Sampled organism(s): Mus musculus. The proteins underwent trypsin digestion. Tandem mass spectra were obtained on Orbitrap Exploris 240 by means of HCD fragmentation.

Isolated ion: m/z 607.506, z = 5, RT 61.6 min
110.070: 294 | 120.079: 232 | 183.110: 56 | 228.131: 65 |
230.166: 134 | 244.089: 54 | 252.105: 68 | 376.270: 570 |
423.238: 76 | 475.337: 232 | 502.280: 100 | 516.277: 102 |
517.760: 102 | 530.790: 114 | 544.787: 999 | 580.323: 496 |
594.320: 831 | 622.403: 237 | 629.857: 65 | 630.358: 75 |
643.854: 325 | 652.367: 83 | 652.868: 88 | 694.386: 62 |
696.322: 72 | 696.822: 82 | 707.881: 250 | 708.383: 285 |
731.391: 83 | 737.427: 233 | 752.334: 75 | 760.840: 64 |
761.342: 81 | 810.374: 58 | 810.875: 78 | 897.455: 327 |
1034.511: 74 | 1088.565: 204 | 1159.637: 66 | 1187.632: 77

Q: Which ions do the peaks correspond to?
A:
* 110.070 = Imm-H
* 120.079 = Imm-F
* 228.131 = int(VQ)
* 230.166 = whole tag
* 244.089 = int(EN)
* 252.105 = int(NH)
* 376.270 = y1
* 423.238 = b5(2+)
* 475.337 = y2
* 516.277 = b6(2+)
* 517.760 = y6(2+)
* 544.787 = b7(2+)
* 594.320 = b8(2+)
* 622.403 = y3
* 643.854 = b9(2+)
* 696.322 = y9(2+)
* 696.822 = y9(2+) 13C
* 707.881 = b10(2+)
* 708.383 = b10(2+) 13C
* 731.391 = b4-NH3
* 737.427 = y4
* 752.334 = y10-NH3(2+)
* 760.840 = y10(2+)
* 761.342 = y10(2+) 13C
* 810.374 = y11(2+)
* 810.875 = y11(2+) 13C
* 897.455 = y5
* 1034.511 = y6
* 1088.565 = b7
* 1159.637 = a8
* 1187.632 = b8

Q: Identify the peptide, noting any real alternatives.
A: [TMT6plex]-ARQYPWGVVQVENENHC[Carbamidomethyl]DFVK[TMT6plex] [0.99]

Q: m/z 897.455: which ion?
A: m/z 897.455, ion y5, the last 5 residues (CDFVK), charge 1+.

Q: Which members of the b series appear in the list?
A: b5, b6, b7, b8, b9 and b10.

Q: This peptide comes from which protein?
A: Septin-8 (Septin8, Q8CHH9), residues 255 to 275 (shared; other genes: 1).

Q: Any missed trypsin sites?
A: The sequence shows 1: after R2.